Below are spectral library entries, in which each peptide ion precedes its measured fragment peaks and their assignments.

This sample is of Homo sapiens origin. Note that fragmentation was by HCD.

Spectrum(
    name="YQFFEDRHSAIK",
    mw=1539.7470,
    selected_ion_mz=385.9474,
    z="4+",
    peaks={956.469: 4, 843.378: 5, 809.390: 3, 696.309: 4, 658.333: 4, 575.341: 3, 555.344: 4, 551.790: (19, "y9(2+)"), 551.246: 5, 550.753: 5, 549.316: 3, 542.790: 4, 542.238: 4, 515.726: 6, 478.253: (14, "y8(2+)"), 474.213: 6, 469.255: 7, 457.287: 8, 456.787: 6, 454.231: 11, 453.900: 7, 448.227: 4, 436.231: 3, 422.193: 6, 413.734: (7, "y7(2+)"), 368.195: (5, "y9(3+)"), 365.192: 4, 363.220: 4, 362.712: 6, 334.699: 3, 292.130: (5, "b2"), 267.150: 4, 260.198: (7, "y2"), 251.151: 7, 249.125: 3, 244.167: 4, 231.114: 15, 215.141: 5, 207.088: 5, 201.124: (8, "y4-NH3(2+)"), 197.130: 6, 191.119: 4, 186.092: 3, 185.129: (4, "int(AI)"), 181.098: 14, 173.129: 4, 171.114: 5, 169.134: 4, 157.134: (9, "int(AI-CO)"), 147.113: (36, "y1"), 147.045: 15, 143.119: 11, 136.076: (100, "immonium Y"), 133.087: 4, 132.081: 3, 130.087: (27, "y1-NH3"), 130.066: 4, 129.103: (29, "y1-H2O"), 120.082: (92, "immonium F"), 119.050: 14, 110.072: (12, "immonium H"), 104.054: 4, 103.055: 3, 102.056: (4, "immonium E")}
)
Assignment confidence: 99%

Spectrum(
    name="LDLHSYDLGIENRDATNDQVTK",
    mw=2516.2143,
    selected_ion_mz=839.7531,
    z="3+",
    peaks={1323.594: 28, 1303.610: 9, 1259.605: 5, 1135.550: (13, "b20(2+)"), 1089.019: (31, "y19(2+) isotope"), 1088.524: (20, "y19(2+)"), 1086.495: 25, 1086.009: (23, "b19(2+)"), 1079.498: 5, 1077.479: 9, 1030.474: 5, 1019.994: (100, "y18(2+)"), 1014.487: (13, "b9"), 1013.501: 9, 1011.980: 11, 976.478: (32, "y17(2+)"), 907.935: 12, 894.940: (20, "y16(2+)"), 844.385: (16, "b7"), 837.433: (29, "y15(2+)"), 834.415: 37, 833.753: (28, "precursor-H2O(3+)"), 831.891: 17, 831.375: 19, 830.400: 6, 828.409: 9, 814.418: 10, 805.723: 5, 802.724: 12, 802.400: 20, 801.317: 10, 799.397: 12, 796.378: 10, 780.892: (12, "y14(2+)"), 763.711: (34, "y20(3+)"), 757.709: 15, 726.351: (86, "y19(3+) isotope"), 726.018: (48, "y19(3+)"), 720.348: 24, 720.017: 14, 718.842: 14, 710.309: 11, 662.304: 42, 631.311: (5, "y11(2+)"), 566.301: (21, "b5"), 479.264: (38, "b4"), 475.292: (15, "y4"), 451.267: (23, "a4"), 357.176: (19, "int(IEN)"), 347.233: (11, "y3"), 251.151: (30, "int(LH)"), 248.162: (52, "y2"), 244.093: (29, "int(EN)"), 234.125: 12, 230.151: (12, "y2-H2O"), 229.120: (15, "b2"), 223.157: (11, "int(LH-CO)"), 201.125: (13, "a2"), 147.113: (38, "y1"), 136.077: (5, "immonium Y"), 130.087: (20, "y1-NH3"), 129.103: (30, "y1-H2O"), 110.072: (69, "immonium H"), 101.072: (10, "immonium Q")}
)
Assignment confidence: 99%

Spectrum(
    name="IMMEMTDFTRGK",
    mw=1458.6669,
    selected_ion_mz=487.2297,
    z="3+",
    peaks={1084.509: (13, "y9"), 955.465: (20, "y8"), 824.422: (26, "y7"), 786.398: 6, 762.380: 10, 759.442: 6, 755.399: 5, 741.354: 38, 723.376: (15, "y6"), 673.795: (11, "y11(2+)"), 626.323: 8, 623.333: 12, 609.345: 6, 608.366: 13, 608.267: 21, 599.322: 9, 592.272: 5, 542.757: (7, "y9(2+)"), 533.754: (8, "y9-H2O(2+)"), 478.235: (8, "y8(2+)"), 477.244: 5, 469.228: (5, "y8-H2O(2+)"), 461.282: (8, "y4"), 412.713: (5, "y7(2+)"), 392.129: (11, "int(MME)"), 377.144: 8, 374.230: 6, 365.220: 6, 356.217: 22, 263.087: 8, 261.143: 26, 261.089: 27, 260.196: 6, 245.131: (10, "b2"), 243.133: 100, 235.092: 11, 233.095: 21, 227.175: 48, 218.152: 11, 217.137: (40, "a2"), 215.138: 6, 213.123: 10, 201.123: 7, 199.180: 45, 197.128: 11, 187.107: (24, "y2-NH3"), 187.089: 10, 185.164: 7, 185.128: 54, 173.128: 5, 169.133: 41, 159.112: 11, 157.133: 13, 147.112: (19, "y1"), 143.117: 6, 136.075: 8, 133.086: 14, 130.086: (10, "y1-NH3"), 129.102: (15, "y1-H2O"), 129.066: 9, 128.107: 7, 120.081: (19, "immonium F"), 104.053: (20, "immonium M"), 102.055: (5, "immonium E")}
)
Assignment confidence: 99%